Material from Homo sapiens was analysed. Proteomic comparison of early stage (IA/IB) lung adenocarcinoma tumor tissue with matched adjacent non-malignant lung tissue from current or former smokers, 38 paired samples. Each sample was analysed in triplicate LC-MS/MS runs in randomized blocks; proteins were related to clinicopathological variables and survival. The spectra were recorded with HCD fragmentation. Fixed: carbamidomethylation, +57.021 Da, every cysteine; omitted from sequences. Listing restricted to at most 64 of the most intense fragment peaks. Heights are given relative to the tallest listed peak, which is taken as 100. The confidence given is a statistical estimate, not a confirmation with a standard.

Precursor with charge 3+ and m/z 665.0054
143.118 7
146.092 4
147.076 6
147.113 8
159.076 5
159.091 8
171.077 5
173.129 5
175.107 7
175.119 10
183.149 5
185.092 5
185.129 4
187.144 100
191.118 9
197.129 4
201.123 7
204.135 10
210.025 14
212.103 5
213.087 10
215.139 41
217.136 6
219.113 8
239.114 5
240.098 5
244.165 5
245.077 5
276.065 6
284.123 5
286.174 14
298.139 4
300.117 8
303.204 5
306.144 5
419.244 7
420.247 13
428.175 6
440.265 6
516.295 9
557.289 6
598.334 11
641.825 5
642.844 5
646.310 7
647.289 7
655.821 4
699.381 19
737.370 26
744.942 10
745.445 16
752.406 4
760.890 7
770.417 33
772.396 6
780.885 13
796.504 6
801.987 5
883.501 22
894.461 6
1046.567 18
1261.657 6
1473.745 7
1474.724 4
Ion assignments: 147.113: y1+ +K, 204.135: y2+ +G, 303.204: y3+ +V, 440.265: y4+ +H, 598.334: y6+ +GT, 699.381: y7+ +T, 770.417: y8+ +A, 883.501: y9+ +L, 1046.567: y10+ +Y, 1261.657: y12+ +SQ, 1473.745: y14+ +PD, 737.370: y14++, 780.885: y15++ +S, 215.139: b2+ +TL, 286.174: b3+ +A, 752.406: y8-H2O+, 197.129: b2-H2O+, 187.144: a2+, 159.076: int. TG, 185.092: int. SP, 185.129: int. LA, 191.118: int. AF-CO, 213.087: int. PD, 219.113: int. AF, 239.114: int. TH, 300.117: int. SPD, 306.144: int. AFS, 428.175: int. PDSQ
Match: TLAFSPDSQYLATGTHVGK
Reliability: 0.99
Modifications: none
Molecular formula: C89H137N23O29
Precursor error: -0.4 ppm
Backbone bonds with an ion: 14 of 18
Protein: Superkiller complex protein 8 (SKIC8, Q9GZS3)
Residues: 111-129
Organism: Homo sapiens
Observed mass: 1991.994 Da